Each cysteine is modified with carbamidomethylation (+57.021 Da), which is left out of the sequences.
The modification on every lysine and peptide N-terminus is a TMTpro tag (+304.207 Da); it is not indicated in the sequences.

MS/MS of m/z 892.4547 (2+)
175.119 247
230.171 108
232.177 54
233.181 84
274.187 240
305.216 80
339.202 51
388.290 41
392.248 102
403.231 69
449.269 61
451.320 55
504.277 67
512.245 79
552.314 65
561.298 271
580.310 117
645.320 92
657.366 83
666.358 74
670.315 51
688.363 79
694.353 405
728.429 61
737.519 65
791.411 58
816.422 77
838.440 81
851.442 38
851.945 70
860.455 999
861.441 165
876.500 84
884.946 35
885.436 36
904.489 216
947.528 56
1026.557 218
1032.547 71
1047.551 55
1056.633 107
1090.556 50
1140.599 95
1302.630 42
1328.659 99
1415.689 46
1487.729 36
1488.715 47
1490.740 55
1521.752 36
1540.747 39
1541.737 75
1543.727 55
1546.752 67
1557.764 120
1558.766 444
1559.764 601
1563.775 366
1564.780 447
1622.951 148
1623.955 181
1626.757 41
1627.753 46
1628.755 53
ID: SGMNPIQTM[+15.9949]TEVR
Conf.: 0.99
Other contenders: none found
Mods: oxidation on M9
Calculated mass: 1782.8929 Da
Mass error: +1.1 ppm
Matched intensity: 44%
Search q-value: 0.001
From protein: T-complex protein 1 subunit epsilon (CCT5, P48643)
Taxon: Homo sapiens
Neutral mass: 1782.895 Da
Cleavage: one end was not made by the enzyme
Order not shown by the fragments: T8-M9
Assignments: 175.12 -> y1 | 274.19 -> y2 | 403.23 -> y3 | 504.28 -> y4 | 1090.56 -> y9 | 392.25 -> b1 | 449.27 -> b2 | 580.31 -> b3 | 694.35 -> b4 | 791.41 -> b5 | 904.49 -> b6 | 1032.55 -> b7 | 688.36 -> y6-CH4SO | 816.42 -> y7-CH4SO | 1026.56 -> y9-CH4SO | 1140.60 -> y10-CH4SO | 1328.66 -> y12-CH4SO | 552.31 -> a3 | 666.36 -> a4 | 876.50 -> a6 | 860.46 -> prec-CH4SO²⁺ | 339.20 -> PIQ internal | 305.22 -> whole tag

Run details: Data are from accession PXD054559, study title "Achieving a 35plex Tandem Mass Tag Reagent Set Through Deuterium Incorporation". The sample was taken from Homo sapiens. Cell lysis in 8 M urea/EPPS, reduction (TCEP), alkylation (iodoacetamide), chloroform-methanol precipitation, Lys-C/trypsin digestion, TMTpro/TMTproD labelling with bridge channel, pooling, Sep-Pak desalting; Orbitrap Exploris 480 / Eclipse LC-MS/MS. Sample conditions: material: cells. The enzyme used for digestion was trypsin. Fragmentation mode: HCD.